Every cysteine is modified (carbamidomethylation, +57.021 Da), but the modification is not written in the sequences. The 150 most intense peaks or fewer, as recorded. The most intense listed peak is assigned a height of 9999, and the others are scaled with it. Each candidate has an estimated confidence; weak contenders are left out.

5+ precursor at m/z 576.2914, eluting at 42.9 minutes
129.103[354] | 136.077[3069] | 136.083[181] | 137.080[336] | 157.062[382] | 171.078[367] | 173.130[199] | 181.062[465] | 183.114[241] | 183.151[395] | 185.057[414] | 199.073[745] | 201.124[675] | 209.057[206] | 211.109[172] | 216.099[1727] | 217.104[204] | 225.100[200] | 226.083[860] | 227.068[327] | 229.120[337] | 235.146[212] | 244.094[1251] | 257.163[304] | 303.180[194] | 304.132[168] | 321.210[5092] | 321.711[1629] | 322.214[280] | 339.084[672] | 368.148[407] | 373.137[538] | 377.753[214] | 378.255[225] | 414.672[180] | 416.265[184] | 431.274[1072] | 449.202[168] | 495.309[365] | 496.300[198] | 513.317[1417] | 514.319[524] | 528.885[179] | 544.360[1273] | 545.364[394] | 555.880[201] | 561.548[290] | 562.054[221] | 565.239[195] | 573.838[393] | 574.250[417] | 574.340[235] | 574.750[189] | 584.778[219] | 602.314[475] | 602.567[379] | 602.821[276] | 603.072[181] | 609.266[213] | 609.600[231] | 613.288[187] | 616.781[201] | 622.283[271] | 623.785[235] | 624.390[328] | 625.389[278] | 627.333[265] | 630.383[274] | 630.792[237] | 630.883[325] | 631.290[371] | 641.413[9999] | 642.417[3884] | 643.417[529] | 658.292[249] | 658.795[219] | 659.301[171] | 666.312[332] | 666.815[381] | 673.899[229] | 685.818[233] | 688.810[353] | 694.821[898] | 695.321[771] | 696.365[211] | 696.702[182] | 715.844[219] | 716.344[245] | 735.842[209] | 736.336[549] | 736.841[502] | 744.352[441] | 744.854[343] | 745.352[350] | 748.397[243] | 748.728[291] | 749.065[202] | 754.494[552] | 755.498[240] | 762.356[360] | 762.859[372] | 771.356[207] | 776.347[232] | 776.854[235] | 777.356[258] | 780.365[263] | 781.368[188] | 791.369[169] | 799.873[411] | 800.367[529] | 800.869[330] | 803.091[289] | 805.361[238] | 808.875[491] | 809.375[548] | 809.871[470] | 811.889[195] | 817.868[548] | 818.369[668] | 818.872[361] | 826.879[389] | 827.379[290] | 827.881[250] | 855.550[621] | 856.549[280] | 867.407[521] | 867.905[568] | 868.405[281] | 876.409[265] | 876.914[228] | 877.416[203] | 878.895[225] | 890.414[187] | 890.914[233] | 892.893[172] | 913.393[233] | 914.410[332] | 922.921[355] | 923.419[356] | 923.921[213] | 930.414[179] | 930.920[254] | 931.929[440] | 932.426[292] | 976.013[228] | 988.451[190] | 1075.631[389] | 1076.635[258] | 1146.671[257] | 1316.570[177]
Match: NEEVYGVHSTYDHSLAGYTLPLQRK [almost certain, 99%]
Calculated monoisotopic mass: 2876.4093 Da | Precursor error: +3.9 ppm | Share of listed intensity explained: 55% | Backbone bonds with an ion: 14 of 24 | Species: Trichoplusia ni
Labelled peaks: y1-H2O = 129.103, imm(Y) = 136.077, imm(Y) 13C = 137.080, SL-CO internal = 173.130, SL-H2O internal = 183.114, SL internal = 201.124, EV-H2O internal = 211.109, a2 = 216.099, a2 13C = 217.104, HS internal = 225.100, b2-H2O = 226.083, b2-NH3 = 227.068, EV internal = 229.120, b2 = 244.094, y5^2+ = 321.210, y5^2+ 13C = 321.711, y5^2+ 13C2 = 322.214, b3 = 373.137, y6^2+ = 377.753, y3 = 431.274, PLQR internal = 495.309, y4 = 544.360, y4 13C = 545.364, y10^2+ = 573.838, y10^2+ 13C = 574.340, y5-NH3 = 624.390, y11^2+ = 630.383, y11^2+ 13C = 630.883, y5 = 641.413, y5 13C = 642.417, y5 13C2 = 643.417, y12^2+ = 673.899, y18^3+ = 696.365, y18^3+ 13C = 696.702, y20^3+ = 748.397, y20^3+ 13C = 748.728, y20^3+ 13C2 = 749.065, y6 = 754.494, y6 13C = 755.498, b7 = 791.369, y7 = 855.550, y7 13C = 856.549, b17^2+ = 930.414, b17^2+ 13C = 930.920, y9 = 1075.631, y9 13C = 1076.635, y10 = 1146.671

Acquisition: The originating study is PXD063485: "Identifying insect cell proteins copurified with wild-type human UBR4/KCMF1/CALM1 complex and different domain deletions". The sample derives from Trichoplusia ni. Experimental condition: strain: High Five cells; material: purified recombinant human UBR4/KCMF1/CALM1 complex with copurified insect proteins; extract: HisTrap affinity and size-exclusion purification. Proteolysis was carried out with trypsin. Instrument = Orbitrap Exploris 480; fragmentation = HCD.